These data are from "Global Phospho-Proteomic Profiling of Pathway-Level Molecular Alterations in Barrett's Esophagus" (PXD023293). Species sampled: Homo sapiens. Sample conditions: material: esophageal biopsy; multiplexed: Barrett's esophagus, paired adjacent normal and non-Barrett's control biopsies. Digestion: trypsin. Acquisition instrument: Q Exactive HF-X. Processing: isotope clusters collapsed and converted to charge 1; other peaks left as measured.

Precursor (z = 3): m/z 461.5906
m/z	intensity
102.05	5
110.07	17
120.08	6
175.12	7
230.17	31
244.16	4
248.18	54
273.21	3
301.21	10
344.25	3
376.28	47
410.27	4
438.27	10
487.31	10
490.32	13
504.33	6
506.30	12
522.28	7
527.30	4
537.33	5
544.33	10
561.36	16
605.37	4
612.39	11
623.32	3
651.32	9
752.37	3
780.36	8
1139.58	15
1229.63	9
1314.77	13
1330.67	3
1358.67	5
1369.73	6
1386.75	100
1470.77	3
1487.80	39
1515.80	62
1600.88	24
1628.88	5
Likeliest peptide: (tmt)-YEEEINK(tmt) (0.90)
PTMs: a TMT 6/10/11-plex tag on the N-terminus and a TMT 6/10/11-plex tag on K7 | Calculated mass: 1381.7495 Da | Explained intensity: 21% | Neutral mass: 1381.750 Da | Stretches of unproven order: Y1-E2
Labelled peaks: 376.28 = y1 | 230.17 = cleaved tag | 490.32 = y2 | 651.32 = b3 | 780.36 = b4 | 522.28 = b2 | 102.05 = imm(E) | 752.37 = a4 | 623.32 = a3